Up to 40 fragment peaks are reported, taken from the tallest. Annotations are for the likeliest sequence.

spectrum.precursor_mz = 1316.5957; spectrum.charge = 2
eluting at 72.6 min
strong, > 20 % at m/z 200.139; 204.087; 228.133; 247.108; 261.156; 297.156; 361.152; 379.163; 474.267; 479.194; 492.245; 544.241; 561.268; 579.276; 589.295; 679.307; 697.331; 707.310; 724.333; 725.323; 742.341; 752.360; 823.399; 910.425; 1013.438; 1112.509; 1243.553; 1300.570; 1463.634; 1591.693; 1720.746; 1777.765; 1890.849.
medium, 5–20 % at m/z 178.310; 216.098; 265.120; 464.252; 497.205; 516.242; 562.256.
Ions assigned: y2 (261.156), y4 (474.267), y5 (589.295), y6 (752.360), y7 (823.399), y8 (910.425), y9 (1013.438), y10 (1112.509), y11 (1243.553), y12 (1300.570), y13 (1463.634), y15 (1591.693), y16 (1720.746), y17 (1777.765), y18 (1890.849), b2 (265.120), b3 (379.163), b4 (492.245), b5 (579.276), b6 (742.341), b2-H2O (247.108), b3-H2O (361.152), b5-H2O (561.268), b5-NH3 (562.256), b6-H2O (724.333), b6-NH3 (725.323), a4 (464.252), NL-CO internal (200.139), TN internal (216.098), NL internal (228.133)
Assignment: YTNLSYIGEGAYGMVCSAYDNVNK, probability 99%
Formula: C115H170N28O39S2
Monoisotopic mass: 2631.1621 Da
Precursor error: +5.6 ppm
Intensity explained: 85%
Bonds covered: 19 of 23
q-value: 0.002
Observed mass: 2631.177 Da

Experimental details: Taxon: Zalophus californianus. Recorded for this sample: material: cerebrospinal fluid; setting: stranded animals in rehabilitation, collected post-mortem. Peptides were generated by digestion with trypsin. Instrument for these spectra: Orbitrap Fusion Lumos.